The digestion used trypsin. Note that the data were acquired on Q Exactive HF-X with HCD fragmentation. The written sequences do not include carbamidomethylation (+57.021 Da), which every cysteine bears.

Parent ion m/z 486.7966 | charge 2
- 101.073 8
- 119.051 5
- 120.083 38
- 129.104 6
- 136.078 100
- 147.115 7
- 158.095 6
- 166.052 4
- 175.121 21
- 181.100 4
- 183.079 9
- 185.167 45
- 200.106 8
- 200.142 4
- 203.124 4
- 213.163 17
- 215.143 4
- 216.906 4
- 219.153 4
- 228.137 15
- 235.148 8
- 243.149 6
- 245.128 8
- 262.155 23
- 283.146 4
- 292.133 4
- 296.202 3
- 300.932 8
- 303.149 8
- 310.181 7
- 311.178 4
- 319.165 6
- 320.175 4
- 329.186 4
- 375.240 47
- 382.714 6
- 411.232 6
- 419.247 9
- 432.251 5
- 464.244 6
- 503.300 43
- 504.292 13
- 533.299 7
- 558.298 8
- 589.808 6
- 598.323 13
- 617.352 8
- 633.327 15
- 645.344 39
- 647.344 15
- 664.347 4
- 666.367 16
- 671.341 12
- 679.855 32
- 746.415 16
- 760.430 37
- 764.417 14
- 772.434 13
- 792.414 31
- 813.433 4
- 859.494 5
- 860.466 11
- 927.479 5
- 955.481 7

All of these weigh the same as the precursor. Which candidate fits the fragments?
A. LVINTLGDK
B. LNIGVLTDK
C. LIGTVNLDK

A, i.e. LVINTLGDK.

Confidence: confident
Fragment matches:
ion	m/z
y1	147.115
y3	319.165
y4	432.251
y5	533.299
y6	647.344
y7	760.430
y8	859.494
b2	213.163
y1-H2O	129.104
a2	185.167
Probable second peptide in the scan: VYRPEFYQISR (3+, m/z 486.60): y1 175.121, y2 262.155, y3 375.240, b3 419.247, y4 503.300, b5 645.344, y5 666.367, b6 792.414, y6 813.433, b7 955.481